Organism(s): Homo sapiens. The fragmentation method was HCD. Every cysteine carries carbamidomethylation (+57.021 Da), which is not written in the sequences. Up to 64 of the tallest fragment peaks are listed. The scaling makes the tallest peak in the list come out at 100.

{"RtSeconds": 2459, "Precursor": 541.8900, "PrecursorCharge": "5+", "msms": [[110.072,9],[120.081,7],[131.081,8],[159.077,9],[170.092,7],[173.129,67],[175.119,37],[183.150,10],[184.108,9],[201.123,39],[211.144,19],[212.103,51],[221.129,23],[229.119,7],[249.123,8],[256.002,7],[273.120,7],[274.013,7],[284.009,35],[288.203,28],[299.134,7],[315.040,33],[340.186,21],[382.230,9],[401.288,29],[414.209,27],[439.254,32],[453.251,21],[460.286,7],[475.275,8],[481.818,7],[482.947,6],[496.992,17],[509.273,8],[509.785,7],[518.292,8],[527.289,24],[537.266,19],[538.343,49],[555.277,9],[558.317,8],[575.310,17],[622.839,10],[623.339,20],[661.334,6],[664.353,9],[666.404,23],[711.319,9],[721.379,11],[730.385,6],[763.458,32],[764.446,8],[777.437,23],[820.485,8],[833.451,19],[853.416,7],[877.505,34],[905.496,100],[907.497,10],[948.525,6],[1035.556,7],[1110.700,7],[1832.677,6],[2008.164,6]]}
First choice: RGAELHLQPLEGGTPNSAGGPGAHILR
How sure: secure
Explained intensity: 62%
Backbone bonds with an ion: 18 of 26
Protein: A disintegrin and metalloproteinase with thrombospondin motifs 4 (ADAMTS4, O75173)
Position in protein: 156-182
Measured neutral mass: 2704.414 Da
Order taken from the database: R1-E4, P9-L10, G12-T14, S17-A18, G22-A23
Identified fragments: y1 (175.119) | y2 (288.203) | y3 (401.288) | y4 (538.343) | y6 (666.404) | y7 (763.458) | y7^2 (382.230) | y8 (820.485) | y9 (877.505) | y9^2 (439.254) | y11^2 (518.292) | y12^2 (575.310) | b4 (414.209) | b5 (527.289) | b6 (664.353) | b7 (777.437) | b8 (905.496) | b8^2 (453.251) | b10^2 (558.317) | b11^2 (622.839) | b14^2 (730.385) | b14-H2O^2 (721.379) | int. GT-CO (131.081) | int. GT (159.077) | int. PL-CO (183.150) | int. PN-CO (184.108) | int. PL (211.144) | int. PN (212.103) | int. NSA (273.120) | int. PNS (299.134) | int. PLE (340.186) | int. PLEGGT (555.277) | immonium H (110.072)